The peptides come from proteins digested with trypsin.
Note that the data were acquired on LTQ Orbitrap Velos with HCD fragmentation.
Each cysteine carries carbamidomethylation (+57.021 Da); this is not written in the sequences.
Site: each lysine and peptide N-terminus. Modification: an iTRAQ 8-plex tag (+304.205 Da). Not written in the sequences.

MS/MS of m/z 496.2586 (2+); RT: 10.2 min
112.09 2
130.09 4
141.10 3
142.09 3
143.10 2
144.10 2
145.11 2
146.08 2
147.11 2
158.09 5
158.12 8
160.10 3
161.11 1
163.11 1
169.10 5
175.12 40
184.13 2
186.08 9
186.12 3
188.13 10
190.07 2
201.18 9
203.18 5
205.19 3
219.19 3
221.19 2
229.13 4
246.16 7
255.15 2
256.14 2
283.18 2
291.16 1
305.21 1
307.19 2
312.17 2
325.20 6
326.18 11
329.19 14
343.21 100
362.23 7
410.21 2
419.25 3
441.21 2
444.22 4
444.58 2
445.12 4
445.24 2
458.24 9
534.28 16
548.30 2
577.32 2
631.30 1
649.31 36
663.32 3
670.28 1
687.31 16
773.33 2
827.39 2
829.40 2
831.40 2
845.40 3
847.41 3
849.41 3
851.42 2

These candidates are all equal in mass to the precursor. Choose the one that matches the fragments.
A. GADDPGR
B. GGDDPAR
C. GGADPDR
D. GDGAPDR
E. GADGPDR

B

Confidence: 0.99
Explained peaks: 112.09 immonium R-NH3; 141.10 int. PA-CO; 158.09 y1-NH3; 169.10 int. PA; 175.12 y1; 229.13 y2-NH3; 246.16 y2; 305.21 whole tag; 325.20 y3-H2O; 326.18 y3-NH3; 343.21 y3; 362.23 b1; 419.25 b2; 441.21 y4-NH3; 458.24 y4; 534.28 b3; 631.30 b4-H2O; 649.31 b4